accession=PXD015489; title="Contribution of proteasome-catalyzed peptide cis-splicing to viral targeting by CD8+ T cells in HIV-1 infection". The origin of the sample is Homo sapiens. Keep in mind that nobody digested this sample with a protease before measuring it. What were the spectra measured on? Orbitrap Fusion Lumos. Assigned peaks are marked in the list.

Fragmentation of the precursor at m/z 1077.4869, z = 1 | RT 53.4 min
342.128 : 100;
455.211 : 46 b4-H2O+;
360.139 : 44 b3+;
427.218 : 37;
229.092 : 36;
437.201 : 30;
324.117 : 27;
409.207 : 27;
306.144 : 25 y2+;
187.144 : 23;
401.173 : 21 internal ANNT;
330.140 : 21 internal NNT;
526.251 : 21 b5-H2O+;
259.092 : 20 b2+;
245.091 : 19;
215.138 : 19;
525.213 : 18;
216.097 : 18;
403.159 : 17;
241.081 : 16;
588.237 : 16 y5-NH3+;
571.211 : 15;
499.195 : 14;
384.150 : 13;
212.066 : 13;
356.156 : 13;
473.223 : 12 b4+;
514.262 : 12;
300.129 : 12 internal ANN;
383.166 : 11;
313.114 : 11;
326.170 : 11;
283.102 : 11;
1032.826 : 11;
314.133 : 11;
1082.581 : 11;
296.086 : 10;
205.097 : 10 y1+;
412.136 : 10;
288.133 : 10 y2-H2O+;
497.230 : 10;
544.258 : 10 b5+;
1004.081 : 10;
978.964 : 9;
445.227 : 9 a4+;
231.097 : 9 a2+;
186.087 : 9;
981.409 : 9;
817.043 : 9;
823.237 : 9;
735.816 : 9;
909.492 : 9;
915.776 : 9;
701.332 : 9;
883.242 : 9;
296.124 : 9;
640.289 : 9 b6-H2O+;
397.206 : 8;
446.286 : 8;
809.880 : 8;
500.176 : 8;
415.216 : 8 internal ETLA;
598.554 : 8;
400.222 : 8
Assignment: EETLANNTW
Confidence in the match: confident
Theoretical neutral mass: 1076.4775 Da
Precursor mass error: +2.0 ppm
Backbone bonds with an ion: 6 of 8
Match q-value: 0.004
Observed mass: 1076.480 Da
Order taken from the database: none